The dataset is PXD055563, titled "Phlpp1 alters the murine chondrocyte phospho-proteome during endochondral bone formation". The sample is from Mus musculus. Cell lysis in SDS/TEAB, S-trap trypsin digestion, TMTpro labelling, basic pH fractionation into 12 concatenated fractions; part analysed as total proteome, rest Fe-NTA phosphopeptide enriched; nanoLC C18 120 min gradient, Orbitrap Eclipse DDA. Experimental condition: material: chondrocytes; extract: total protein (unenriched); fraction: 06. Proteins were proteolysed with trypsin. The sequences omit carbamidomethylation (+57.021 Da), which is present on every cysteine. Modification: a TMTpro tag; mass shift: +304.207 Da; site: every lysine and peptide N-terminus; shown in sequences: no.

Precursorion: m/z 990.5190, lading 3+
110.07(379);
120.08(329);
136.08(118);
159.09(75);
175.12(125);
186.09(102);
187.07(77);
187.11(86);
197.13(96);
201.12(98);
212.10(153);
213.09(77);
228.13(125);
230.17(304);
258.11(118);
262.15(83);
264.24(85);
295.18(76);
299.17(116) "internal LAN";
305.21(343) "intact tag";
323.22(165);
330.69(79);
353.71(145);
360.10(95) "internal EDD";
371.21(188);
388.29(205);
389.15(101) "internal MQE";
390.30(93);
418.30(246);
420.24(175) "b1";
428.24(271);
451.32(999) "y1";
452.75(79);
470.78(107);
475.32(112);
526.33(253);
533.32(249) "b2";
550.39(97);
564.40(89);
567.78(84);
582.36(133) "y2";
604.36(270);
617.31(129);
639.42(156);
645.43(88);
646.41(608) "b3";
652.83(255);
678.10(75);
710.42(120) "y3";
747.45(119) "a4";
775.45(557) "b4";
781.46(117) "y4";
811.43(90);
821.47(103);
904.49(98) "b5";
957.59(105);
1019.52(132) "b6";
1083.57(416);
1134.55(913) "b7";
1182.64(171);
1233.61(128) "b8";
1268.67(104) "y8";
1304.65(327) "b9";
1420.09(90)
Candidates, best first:
1. DLLEEDDVALANVVMQEAQMK, 0.99
Modifications: only the fixed ones
Elemental formula: C115[13C]14H215N27[15N]4O43S2
Error: -1.0 ppm
Share of listed intensity explained: 45%
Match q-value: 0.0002
From protein: Condensin-2 complex subunit D3 (Ncapd3, Q6ZQK0)
Residues: 1161-1181
Observed mass: 2968.535 Da